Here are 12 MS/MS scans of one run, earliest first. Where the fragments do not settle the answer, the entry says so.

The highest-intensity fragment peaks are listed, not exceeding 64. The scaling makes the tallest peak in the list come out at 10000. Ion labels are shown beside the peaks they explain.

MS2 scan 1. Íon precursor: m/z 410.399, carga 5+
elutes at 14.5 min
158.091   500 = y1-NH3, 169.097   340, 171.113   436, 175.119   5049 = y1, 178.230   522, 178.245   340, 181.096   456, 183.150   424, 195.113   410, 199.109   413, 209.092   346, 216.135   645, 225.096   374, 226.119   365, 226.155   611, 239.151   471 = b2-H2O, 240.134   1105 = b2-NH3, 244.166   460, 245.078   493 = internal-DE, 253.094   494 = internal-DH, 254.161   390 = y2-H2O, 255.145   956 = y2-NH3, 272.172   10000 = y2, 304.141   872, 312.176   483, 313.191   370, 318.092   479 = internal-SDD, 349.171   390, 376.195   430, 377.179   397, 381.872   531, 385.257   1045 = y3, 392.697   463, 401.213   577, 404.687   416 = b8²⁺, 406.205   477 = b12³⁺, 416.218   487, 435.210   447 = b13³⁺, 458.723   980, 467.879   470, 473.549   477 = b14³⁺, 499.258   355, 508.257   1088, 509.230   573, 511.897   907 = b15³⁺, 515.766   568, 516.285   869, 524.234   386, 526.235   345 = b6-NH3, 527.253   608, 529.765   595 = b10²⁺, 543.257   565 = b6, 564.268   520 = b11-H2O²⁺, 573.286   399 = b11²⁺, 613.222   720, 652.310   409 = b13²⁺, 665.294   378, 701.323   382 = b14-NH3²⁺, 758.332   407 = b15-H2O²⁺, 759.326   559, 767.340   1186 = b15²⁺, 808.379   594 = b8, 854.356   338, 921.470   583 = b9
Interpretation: KQGGGDHQIHSASDDEIPR with an M+1 precursor
ID confidence: 99%
Molecular formula: C83H131N29O32
Monoisotopic mass: 2045.9515 Da

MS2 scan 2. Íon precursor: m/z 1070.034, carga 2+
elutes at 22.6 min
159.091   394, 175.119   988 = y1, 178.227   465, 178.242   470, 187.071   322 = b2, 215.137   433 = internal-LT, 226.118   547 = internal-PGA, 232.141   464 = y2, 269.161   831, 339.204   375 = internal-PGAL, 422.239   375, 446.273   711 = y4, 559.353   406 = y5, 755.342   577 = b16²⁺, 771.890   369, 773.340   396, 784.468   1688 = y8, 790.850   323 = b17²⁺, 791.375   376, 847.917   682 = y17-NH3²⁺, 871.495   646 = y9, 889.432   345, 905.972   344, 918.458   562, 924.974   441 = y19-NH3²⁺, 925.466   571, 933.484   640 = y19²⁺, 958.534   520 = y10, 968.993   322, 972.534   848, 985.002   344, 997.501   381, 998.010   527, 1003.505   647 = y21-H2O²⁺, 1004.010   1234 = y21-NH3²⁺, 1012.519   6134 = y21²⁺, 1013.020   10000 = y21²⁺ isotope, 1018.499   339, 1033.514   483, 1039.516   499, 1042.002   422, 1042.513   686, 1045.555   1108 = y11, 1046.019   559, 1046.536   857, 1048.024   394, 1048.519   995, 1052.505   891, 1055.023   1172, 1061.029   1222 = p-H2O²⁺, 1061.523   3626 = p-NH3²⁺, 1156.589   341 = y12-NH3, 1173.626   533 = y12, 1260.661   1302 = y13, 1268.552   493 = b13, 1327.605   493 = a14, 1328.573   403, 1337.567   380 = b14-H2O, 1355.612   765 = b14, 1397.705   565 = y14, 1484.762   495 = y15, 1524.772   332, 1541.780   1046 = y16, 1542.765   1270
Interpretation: DASPGR[Methyl]GSHSQSSSPGALTLGR
ID confidence: 85%
Molecular formula: C86H143N31O33
Monoisotopic mass: 2138.0465 Da
Source protein: Synapsin-1 (Syn1, O88935)
Organism: Mus musculus

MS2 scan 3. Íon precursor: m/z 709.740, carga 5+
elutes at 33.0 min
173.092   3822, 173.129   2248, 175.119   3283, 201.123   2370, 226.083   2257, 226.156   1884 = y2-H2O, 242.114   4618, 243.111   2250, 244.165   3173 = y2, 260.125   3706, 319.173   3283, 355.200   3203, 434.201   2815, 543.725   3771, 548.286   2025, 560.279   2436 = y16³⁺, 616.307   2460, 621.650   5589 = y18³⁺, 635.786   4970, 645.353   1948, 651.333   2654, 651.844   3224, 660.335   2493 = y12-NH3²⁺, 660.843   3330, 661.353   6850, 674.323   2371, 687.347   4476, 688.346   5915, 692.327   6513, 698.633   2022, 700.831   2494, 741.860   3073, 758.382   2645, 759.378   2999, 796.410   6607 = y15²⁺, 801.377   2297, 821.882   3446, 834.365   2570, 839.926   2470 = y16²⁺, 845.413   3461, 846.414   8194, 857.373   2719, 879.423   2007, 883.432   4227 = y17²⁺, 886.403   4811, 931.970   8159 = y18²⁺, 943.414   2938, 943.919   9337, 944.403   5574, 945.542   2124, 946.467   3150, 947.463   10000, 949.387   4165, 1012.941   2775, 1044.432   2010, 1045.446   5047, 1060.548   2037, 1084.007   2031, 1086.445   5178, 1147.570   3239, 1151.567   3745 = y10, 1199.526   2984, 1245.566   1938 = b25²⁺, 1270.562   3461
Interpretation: KYSSPVSEQDSGLDGMPSSPASGKPDSEHVDKPK with an M+1 precursor
ID confidence: 60%

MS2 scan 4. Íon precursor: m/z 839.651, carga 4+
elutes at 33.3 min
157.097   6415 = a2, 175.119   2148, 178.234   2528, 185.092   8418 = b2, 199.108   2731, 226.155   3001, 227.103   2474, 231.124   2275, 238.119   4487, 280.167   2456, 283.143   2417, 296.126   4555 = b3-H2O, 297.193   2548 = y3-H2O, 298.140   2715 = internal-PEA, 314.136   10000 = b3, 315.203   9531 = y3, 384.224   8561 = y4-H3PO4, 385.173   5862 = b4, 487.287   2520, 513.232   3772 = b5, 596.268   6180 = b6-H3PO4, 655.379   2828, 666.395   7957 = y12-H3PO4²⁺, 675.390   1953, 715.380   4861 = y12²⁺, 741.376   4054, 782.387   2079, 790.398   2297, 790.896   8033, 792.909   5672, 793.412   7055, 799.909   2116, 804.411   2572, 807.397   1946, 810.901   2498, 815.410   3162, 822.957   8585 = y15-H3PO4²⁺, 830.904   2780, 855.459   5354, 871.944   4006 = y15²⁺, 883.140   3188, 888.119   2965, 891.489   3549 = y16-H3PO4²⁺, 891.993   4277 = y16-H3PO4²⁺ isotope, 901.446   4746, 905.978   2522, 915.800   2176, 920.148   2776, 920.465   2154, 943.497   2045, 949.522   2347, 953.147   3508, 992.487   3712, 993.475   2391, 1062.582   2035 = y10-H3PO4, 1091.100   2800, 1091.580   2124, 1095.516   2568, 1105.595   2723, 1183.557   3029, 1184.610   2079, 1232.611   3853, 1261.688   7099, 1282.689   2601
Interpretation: SPEAQT[Phospho]PVQEEAKHPTDIRPPEQVKS[Phospho]PAK with an M+1 precursor
ID confidence: 90%
Molecular formula: C138H226N40O53P2
Monoisotopic mass: 3353.5694 Da
Source protein: Neurofilament heavy polypeptide (Nefh, P19246)
Organism: Mus musculus

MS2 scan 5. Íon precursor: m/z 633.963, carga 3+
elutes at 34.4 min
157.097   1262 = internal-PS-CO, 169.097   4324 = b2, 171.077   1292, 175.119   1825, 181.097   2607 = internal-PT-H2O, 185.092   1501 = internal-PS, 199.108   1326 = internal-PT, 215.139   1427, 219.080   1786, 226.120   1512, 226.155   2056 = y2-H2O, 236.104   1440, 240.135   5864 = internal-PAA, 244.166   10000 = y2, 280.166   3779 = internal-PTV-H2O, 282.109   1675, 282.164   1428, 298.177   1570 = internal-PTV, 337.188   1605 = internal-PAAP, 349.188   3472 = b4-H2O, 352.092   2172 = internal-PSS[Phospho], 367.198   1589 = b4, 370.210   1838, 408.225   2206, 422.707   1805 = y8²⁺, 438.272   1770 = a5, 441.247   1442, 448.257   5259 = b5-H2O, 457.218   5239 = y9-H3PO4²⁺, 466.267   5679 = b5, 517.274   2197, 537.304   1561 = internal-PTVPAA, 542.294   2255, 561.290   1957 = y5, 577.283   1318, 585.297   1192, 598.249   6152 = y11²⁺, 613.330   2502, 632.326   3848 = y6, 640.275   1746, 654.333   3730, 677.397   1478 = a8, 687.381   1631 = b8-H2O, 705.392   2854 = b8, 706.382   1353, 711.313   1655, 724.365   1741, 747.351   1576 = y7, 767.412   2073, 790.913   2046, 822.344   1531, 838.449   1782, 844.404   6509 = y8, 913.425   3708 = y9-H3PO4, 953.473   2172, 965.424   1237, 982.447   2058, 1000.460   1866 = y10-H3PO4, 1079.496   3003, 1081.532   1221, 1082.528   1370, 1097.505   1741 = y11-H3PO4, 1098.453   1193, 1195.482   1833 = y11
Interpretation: PAPTVPAAPSS[Phospho]PDATSEPK
ID confidence: 98%
Molecular formula: C79H127N20O32P
Monoisotopic mass: 1898.8663 Da
Source protein: Cell cycle exit and neuronal differentiation protein 1 (Cend1, Q9JKC6)
Organism: Mus musculus

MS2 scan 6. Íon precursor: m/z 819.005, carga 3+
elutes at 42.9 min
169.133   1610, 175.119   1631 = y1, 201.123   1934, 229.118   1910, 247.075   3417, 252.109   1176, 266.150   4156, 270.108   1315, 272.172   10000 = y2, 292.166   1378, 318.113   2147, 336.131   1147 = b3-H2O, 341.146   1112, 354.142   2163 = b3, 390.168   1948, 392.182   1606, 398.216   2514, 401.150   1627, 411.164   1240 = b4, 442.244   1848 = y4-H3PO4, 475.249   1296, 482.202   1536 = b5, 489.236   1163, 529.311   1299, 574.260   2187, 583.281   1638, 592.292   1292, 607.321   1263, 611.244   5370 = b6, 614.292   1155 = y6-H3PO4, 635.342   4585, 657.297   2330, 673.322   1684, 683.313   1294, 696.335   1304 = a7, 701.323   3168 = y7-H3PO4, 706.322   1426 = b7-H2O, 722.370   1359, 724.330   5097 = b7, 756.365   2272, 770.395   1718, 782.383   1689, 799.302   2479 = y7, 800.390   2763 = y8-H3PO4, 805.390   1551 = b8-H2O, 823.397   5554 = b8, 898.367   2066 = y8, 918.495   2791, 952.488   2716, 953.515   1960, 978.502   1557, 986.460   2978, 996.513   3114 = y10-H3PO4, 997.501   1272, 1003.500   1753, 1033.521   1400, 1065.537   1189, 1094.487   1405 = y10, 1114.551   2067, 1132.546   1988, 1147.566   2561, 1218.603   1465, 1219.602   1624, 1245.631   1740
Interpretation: TDHGAEIVY[Phospho]KS[Phospho]PVVSGDTS[Phospho]PR
ID confidence: 40%

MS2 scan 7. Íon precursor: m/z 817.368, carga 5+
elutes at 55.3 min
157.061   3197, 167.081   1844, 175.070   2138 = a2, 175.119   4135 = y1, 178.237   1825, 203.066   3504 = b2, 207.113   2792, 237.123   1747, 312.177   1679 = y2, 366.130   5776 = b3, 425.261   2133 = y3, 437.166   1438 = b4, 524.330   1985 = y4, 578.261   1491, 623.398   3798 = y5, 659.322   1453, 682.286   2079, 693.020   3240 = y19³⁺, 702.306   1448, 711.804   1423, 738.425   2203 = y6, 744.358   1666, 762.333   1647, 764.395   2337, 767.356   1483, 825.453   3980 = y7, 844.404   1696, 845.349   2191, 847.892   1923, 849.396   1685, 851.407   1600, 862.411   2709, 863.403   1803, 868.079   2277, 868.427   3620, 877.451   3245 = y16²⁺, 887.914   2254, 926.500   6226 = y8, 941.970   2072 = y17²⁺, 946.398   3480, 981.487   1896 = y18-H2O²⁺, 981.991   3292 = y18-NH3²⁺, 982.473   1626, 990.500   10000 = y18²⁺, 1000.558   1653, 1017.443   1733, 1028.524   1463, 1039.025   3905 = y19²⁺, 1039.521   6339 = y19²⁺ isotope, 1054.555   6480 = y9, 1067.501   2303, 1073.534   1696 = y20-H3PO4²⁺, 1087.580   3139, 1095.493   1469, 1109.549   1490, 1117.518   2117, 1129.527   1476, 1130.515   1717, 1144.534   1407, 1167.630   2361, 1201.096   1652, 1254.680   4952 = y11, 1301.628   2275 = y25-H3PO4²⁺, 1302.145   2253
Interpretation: SDYATYSNSNHAAPSSNAS[Phospho]PPEGFASHSLQTSDVVIHR with an M+1 precursor
ID confidence: 90%
Molecular formula: C170H254N51O65P
Monoisotopic mass: 4080.7875 Da

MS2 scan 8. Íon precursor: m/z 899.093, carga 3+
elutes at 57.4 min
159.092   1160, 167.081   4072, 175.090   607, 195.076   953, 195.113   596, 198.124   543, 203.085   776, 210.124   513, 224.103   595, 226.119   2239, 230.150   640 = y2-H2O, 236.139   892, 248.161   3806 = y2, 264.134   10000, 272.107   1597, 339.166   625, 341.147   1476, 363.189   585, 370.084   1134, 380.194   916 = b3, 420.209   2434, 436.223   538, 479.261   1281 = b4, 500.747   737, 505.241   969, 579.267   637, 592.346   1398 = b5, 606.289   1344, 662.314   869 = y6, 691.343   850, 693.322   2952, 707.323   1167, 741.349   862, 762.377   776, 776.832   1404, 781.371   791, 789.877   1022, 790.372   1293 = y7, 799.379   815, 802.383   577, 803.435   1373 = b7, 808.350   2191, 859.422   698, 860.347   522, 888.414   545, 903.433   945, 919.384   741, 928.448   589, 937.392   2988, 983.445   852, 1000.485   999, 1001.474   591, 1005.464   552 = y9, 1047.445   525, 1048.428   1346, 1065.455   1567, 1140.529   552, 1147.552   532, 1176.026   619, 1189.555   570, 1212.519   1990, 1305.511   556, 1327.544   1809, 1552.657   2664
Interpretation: LEHVLPNPQLLC[Carbamidomethyl]C[Carbamidomethyl]DNTQNDANTK with an M+1 precursor
ID confidence: 85%
Molecular formula: C111H180N34O40S2
Monoisotopic mass: 2693.2537 Da
Source protein: SH3-containing GRB2-like protein 3-interacting protein 1 (Sgip1, Q8VD37)
Organism: Mus musculus

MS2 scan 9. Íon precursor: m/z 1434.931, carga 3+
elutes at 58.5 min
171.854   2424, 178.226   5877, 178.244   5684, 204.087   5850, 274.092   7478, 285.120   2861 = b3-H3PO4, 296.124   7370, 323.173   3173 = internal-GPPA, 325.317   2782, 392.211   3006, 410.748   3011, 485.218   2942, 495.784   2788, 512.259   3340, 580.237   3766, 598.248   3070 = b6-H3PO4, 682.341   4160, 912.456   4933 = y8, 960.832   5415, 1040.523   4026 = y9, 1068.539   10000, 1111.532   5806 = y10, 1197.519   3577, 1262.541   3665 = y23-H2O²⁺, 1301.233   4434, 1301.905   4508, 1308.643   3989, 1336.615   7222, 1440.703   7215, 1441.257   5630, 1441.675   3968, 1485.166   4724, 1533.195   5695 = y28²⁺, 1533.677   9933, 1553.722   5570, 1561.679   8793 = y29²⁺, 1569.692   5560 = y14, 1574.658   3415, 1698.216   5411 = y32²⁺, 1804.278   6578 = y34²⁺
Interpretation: NS[Phospho]TPSEPDSGQ[Deamidated]GPPAEEEEGEEEAAKEEAEAQGVRDHESL
ID confidence: 25%
Lower-ranked matches: NST[Phospho]PSEPDSGQGPPAEEEEGEEEAAKEEAEAQGVRDHESL with an M+1 precursor, probability 20%; NS[Phospho]TPSEPDSGQGPPAEEEEGEEEAAKEEAEAQGVRDHESL with an M+1 precursor, probability 10%

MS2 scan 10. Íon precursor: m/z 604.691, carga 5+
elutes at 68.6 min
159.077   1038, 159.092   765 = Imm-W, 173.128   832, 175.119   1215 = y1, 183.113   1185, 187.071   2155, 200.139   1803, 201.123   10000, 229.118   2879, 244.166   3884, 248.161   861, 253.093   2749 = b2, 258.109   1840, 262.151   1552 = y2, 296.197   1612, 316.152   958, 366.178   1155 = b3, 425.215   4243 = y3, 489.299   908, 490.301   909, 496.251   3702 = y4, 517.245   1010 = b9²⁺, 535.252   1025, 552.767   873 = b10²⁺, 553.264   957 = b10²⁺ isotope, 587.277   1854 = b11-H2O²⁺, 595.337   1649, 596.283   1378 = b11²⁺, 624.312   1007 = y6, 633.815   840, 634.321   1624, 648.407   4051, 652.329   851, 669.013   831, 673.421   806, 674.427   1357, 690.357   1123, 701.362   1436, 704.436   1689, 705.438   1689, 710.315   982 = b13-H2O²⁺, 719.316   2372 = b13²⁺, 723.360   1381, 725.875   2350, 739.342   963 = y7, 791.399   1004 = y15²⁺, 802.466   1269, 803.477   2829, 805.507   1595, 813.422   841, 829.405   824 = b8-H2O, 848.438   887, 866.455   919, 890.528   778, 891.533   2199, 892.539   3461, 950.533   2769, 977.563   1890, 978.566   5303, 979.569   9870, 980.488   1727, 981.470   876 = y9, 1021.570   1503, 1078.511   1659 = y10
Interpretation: DHLTAATHWASMDPAVVHPELN[Deamidated]GAAYSR with an M+1 precursor
ID confidence: 90%
Molecular formula: C132H196N38O42S
Monoisotopic mass: 3017.4090 Da
Source protein: C-terminal-binding protein 1 (Ctbp1, O88712)
Organism: Mus musculus

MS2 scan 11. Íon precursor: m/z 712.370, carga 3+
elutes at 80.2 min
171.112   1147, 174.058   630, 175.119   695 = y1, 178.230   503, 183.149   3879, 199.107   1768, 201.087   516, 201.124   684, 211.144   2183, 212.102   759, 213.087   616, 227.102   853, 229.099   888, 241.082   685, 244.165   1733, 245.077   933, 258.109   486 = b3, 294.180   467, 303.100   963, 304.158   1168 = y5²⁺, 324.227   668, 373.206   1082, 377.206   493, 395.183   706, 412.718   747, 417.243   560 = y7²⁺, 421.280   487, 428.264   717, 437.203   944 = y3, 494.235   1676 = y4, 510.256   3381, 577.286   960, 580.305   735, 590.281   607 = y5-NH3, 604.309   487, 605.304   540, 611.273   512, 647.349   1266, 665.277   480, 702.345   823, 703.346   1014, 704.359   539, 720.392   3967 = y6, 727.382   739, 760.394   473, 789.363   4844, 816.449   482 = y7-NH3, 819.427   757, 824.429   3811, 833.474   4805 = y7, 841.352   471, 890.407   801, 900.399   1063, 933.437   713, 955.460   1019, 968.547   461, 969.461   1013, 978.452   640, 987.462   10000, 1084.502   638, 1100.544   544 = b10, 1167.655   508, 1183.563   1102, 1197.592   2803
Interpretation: AADLLLHS[Phospho]KASN[Deamidated]LLLGFDR
ID confidence: 35%
Lower-ranked matches: AADLLLHS[Phospho]KASNLLLGFDR with an M+1 precursor, probability 5%
The 1 Da shift has two readings: isotope or deamidation.

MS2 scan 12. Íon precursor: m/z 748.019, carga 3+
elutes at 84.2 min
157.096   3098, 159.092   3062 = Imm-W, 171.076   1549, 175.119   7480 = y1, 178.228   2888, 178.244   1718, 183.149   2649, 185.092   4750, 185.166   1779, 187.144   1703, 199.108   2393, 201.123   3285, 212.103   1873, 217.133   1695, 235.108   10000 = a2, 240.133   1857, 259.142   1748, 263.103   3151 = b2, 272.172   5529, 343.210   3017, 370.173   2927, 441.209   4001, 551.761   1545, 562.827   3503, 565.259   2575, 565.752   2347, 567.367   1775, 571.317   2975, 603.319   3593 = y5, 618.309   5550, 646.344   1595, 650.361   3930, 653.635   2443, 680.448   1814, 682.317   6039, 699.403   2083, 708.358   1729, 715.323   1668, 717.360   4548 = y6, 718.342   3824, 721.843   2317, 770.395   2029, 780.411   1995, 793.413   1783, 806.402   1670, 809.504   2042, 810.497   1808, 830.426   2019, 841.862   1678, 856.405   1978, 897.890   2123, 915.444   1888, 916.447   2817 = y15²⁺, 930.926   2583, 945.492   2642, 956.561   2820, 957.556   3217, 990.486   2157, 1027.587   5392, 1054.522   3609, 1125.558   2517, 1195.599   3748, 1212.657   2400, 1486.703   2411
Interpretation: DFFSMKPEWENLNQSNVR with an M+1 precursor
ID confidence: 50%

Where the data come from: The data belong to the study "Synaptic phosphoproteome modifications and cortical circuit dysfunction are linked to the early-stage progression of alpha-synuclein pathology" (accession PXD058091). Sample from Mus musculus. Conditions of this sample: strain: C57; material: sensorimotor cortex homogenate; treatment: alpha-synuclein preformed fibrils; time: 3 months post-injection; extract: phosphopeptide enrichment (PolyMAC). The digesting enzyme was trypsin. The peptide ions were fragmented by HCD; the mass spectrometer was Orbitrap Fusion Lumos.